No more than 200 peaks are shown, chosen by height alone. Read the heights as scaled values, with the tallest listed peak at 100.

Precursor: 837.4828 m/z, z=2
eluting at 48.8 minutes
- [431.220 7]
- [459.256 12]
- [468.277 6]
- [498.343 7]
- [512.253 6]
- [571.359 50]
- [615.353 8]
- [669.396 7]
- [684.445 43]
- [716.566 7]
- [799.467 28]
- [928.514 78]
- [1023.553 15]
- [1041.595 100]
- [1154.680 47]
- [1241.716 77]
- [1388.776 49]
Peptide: ATLFSLLEDIPVTVR
P(correct): 99%
Mods: none; Chemical formula: C77H128N18O23; Mass error: +6.6 ppm; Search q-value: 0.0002; Order not fixed by the main ion series: A1-L3, P11-R15
Explained peaks:
1041.60 → y_9+
928.51 → y_8+
1241.72 → y_11+
571.36 → y_5+
1388.78 → y_12+
1154.68 → y_10+
684.45 → y_6+
799.47 → y_7+
615.35 → b_6-H2O+

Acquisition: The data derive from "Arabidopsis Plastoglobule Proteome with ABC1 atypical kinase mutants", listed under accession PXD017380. Species sampled: Arabidopsis thaliana. Proteolysis: trypsin. Instrument: Q Exactive.